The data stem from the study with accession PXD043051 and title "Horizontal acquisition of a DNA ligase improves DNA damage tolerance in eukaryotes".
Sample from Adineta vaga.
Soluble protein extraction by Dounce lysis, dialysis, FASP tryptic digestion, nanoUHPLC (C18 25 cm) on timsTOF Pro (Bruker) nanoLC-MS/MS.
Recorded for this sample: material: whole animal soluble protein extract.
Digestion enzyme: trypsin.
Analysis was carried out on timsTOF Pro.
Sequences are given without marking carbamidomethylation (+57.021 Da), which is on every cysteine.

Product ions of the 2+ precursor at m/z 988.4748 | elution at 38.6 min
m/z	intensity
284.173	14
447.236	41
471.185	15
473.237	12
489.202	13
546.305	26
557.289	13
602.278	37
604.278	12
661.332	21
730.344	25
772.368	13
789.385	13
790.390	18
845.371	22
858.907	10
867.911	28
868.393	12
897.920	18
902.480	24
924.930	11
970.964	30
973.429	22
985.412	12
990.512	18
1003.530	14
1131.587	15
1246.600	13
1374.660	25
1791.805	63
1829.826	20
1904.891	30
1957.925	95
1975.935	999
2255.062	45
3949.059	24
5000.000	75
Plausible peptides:
1. AIGSGSEGADQTLQDVYHK, very high, 99%
Modifications: none | Theoretical neutral mass: 1974.9283 Da | Cleavages seen: 15 of 18 | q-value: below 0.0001 | Neutral mass: 1974.935 Da | Order not shown by the fragments: S4-S6, G8-A9
Annotation: 284.173 (y2), 447.236 (y3), 546.305 (y4), 661.332 (y5), 789.385 (y6), 902.480 (y7), 1003.530 (y8), 1131.587 (y9), 1246.600 (y10), 1374.660 (y12), 867.911 (y16 2+), 1791.805 (y17), 1904.891 (y18), 473.237 (b6), 602.278 (b7), 730.344 (b9), 845.371 (b10), 973.429 (b11), 1829.826 (b18), 772.368 (y6-NH3), 557.289 (y9-H2O 2+), 858.907 (y16-H2O 2+), 1975.935 (p)